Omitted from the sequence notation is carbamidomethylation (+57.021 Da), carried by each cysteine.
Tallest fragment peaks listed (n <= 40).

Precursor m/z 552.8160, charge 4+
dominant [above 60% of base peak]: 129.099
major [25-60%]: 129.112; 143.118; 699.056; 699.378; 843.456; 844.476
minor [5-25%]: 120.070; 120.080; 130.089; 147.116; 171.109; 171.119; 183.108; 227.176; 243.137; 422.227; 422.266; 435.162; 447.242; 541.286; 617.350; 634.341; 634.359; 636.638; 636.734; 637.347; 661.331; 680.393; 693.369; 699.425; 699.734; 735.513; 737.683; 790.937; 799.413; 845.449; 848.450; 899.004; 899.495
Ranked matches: {"IGLQGEHLLIYKPEGLNSVK": "fairly confident, 90%"}
Calculated mass: 2207.2314 Da | Error: +1.6 ppm | Bond coverage: 8 of 19 | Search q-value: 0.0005 | Precursor neutral mass: 2207.235 Da | Residues whose order the peaks leave open: L3-Q4, G5-L8, L9-K12, P13-E14, G15-L16, N17-V19
Fragment ions:
y1	147.12
y4	447.24
y6	617.35
y8	843.46
y8++	422.23
y16++	899.00
y19+++	699.06
b2	171.11
b8	848.45
y1-H2O	129.10
y1-NH3	130.09
a2	143.12
y19+++ iso1	699.38
y16++ iso1	899.50

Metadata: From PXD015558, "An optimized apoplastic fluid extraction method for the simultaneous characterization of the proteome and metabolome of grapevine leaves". Organism: Vitis vinifera. The study optimises a vacuum-infiltration-centrifugation method to extract apoplastic fluid from grapevine leaves for simultaneous proteome and metabolome profiling. Two cultivars, Trincadeira and Regent, were sampled from clonal plants. Proteins were fractionated by 1D gel and digested in-gel. Recorded for this sample: material: leaf apoplastic fluid; extract: apoplastic proteins, methanol/ammonium acetate precipitated, in-gel trypsin digest. The peptides result from digestion with trypsin. Run on TripleTOF 6600.